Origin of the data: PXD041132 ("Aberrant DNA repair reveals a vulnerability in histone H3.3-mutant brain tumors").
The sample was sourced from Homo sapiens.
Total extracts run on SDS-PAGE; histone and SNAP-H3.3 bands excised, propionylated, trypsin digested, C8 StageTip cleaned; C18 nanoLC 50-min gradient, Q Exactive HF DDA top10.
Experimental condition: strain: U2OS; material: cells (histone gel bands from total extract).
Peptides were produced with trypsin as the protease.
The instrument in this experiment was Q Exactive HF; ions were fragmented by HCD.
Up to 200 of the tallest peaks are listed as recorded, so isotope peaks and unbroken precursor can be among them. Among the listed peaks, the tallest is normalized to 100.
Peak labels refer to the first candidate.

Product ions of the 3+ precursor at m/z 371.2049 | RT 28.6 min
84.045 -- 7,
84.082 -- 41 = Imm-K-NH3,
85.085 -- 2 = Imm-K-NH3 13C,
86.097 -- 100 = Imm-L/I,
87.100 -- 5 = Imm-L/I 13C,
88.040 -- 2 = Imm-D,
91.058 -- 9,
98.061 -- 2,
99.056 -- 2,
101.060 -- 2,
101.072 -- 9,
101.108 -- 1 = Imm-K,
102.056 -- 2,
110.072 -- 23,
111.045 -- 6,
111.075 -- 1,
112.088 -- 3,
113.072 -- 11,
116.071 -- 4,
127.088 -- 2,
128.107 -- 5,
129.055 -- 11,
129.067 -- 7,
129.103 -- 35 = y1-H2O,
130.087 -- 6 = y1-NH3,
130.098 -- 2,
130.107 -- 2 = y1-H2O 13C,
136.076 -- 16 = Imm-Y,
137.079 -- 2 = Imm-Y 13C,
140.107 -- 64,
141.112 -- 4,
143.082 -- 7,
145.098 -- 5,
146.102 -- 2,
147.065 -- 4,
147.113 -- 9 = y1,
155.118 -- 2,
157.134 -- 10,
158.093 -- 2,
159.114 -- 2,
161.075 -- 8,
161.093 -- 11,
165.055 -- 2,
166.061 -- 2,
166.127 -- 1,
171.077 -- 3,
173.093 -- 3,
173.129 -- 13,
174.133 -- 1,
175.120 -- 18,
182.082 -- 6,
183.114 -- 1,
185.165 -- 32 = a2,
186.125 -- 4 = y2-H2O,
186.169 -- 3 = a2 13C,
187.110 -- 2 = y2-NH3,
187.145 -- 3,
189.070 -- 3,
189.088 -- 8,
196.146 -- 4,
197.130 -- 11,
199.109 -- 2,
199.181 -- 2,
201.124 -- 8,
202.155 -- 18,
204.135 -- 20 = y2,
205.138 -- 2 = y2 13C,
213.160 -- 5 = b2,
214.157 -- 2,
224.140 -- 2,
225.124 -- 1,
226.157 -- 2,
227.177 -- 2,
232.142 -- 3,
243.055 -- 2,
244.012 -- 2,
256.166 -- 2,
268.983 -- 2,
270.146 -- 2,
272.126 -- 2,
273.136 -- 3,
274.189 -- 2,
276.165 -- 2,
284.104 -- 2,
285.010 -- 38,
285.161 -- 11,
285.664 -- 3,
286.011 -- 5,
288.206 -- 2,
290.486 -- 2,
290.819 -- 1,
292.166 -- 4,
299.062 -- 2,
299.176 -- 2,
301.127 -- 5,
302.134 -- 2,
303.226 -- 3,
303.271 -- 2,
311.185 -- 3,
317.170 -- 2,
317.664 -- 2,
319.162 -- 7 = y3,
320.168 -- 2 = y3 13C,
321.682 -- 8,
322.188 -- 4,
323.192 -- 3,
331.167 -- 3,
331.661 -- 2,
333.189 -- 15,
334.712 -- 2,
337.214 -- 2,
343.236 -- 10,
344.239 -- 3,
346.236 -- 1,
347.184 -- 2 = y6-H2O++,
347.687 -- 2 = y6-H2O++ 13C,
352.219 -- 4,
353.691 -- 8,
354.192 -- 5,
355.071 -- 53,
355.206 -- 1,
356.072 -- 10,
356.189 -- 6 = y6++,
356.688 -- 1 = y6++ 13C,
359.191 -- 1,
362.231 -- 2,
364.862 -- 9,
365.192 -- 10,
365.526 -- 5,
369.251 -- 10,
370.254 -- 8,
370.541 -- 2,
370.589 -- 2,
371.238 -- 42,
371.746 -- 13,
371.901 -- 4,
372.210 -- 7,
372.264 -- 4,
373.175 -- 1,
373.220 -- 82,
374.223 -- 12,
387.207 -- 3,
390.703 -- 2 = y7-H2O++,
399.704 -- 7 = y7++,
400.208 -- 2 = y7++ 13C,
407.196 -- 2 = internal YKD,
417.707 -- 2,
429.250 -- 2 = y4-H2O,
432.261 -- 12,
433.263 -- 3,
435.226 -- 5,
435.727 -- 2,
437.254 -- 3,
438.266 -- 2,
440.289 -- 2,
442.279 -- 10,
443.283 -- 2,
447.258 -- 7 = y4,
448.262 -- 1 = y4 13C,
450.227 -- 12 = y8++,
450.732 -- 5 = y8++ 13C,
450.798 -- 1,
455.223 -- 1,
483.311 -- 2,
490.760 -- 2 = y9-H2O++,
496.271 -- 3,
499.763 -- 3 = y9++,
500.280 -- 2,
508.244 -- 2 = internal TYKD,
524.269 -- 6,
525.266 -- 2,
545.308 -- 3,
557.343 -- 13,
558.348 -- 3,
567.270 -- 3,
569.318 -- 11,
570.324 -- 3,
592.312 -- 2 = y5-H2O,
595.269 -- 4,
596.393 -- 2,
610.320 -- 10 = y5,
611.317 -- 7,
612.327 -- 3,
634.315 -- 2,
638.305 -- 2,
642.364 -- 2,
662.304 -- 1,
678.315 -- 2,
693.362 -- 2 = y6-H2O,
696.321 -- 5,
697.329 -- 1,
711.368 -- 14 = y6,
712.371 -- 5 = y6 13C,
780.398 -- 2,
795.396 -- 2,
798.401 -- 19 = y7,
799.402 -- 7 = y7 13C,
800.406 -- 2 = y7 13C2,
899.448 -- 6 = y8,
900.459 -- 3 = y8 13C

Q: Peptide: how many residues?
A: It contains 10 residues.

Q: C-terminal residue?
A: K = lysine.

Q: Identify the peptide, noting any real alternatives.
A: IVTSTYKDGK - 99%

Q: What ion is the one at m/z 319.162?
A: It is y3 at m/z 319.162: the last 3 residues (DGK), charge 1+.

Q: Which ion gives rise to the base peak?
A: mz=86.097; ion=Imm-L/I; description=the immonium ion of leucine or isoleucine

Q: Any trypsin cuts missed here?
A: 1, namely after K7.

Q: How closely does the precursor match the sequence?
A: Error +0.7 ppm vs. calculated m/z 371.2046.